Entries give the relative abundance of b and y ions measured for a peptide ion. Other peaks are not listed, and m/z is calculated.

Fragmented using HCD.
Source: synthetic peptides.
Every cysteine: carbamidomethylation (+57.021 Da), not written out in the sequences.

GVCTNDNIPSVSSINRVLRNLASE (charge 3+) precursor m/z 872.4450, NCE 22
#1 157.097(31) "b2"
#2 235.092(20) "y2"
#3 317.128(188) "b3"
#4 418.175(28) "b4"
#5 647.245(27) "b6"
#6 729.905(85) "y13++"
#7 871.481(1000) "y16++"
#8 874.372(109) "b8"
#9 928.023(161) "y17++"
#10 985.045(177) "y18++"
#11 1042.558(232) "y19++"
#12 1099.580(342) "y20++"
#13 1150.104(509) "y21++"
#14 1191.121(24) "b22++"
#15 1230.119(115) "y22++"

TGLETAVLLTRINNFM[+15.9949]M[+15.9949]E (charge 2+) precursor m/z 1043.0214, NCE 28
#1 159.076(125) "b2"
#2 272.160(541) "b3"
#3 295.096(813) "y2"
#4 401.203(565) "b4"
#5 442.131(1000) "y3"
#6 502.251(243) "b5"
#7 573.288(592) "b6"
#8 589.200(269) "y4"
#9 672.356(558) "b7"
#10 703.243(179) "y5"
#11 785.440(344) "b8"
#12 817.286(145) "y6"
#13 898.524(106) "b9"
#14 930.370(78) "y7"
#15 999.572(107) "b10"
#16 1086.471(287) "y8"
#17 1155.673(730) "b11"
#18 1187.518(653) "y9"
#19 1268.757(493) "b12"
#20 1300.602(747) "y10"
#21 1382.800(424) "b13"
#22 1413.687(687) "y11"
#23 1496.843(375) "b14"
#24 1512.755(332) "y12"
#25 1583.792(207) "y13"
#26 1643.911(226) "b15"
#27 1684.840(199) "y14"
#28 1790.947(81) "b16"

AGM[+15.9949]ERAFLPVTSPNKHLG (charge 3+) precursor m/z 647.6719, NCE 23
#1 129.066(29) "b2"
#2 189.123(213) "y2"
#3 326.182(41) "y3"
#4 333.190(118) "y6++"
#5 376.706(87) "y7++"
#6 390.179(86) "b7++"
#7 427.230(211) "y8++"
#8 446.721(272) "b8++"
#9 454.277(46) "y4"
#10 495.247(723) "b9++"
#11 525.291(946) "y10++"
#12 544.781(169) "b10++"
#13 595.305(156) "b11++"
#14 638.821(230) "b12++"
#15 665.373(470) "y6"
#16 752.405(257) "y7"
#17 779.350(218) "b7"
#18 808.417(58) "b15++"
#19 853.453(561) "y8"
#20 876.946(401) "b16++"
#21 892.435(1000) "b8"
#22 952.521(113) "y9"
#23 1049.574(320) "y10"
#24 1088.556(163) "b10"

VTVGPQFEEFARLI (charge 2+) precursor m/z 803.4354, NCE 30
#1 201.123(491) "b2"
#2 245.186(82) "y2"
#3 357.213(189) "b4"
#4 401.287(183) "y3"
#5 472.324(226) "y4"
#6 619.393(259) "y5"
#7 625.332(970) "y10++"
#8 653.843(360) "y11++"
#9 703.377(243) "y12++"
#10 748.435(441) "y6"
#11 753.901(121) "y13++"
#12 877.478(587) "y7"
#13 1024.546(750) "y8"
#14 1152.605(168) "y9"
#15 1249.658(607) "y10"
#16 1306.679(1000) "y11"
#17 1405.747(244) "y12"

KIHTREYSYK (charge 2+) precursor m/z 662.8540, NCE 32
#1 147.113(628) "y1"
#2 310.176(335) "y2"
#3 397.208(202) "y3"
#4 542.265(1000) "y8++"
#5 589.801(246) "b9++"
#6 598.807(803) "y9++"
#7 946.463(390) "y7"
#8 1015.532(175) "b8"
#9 1083.522(984) "y8"
#10 1178.595(301) "b9"
#11 1196.606(374) "y9"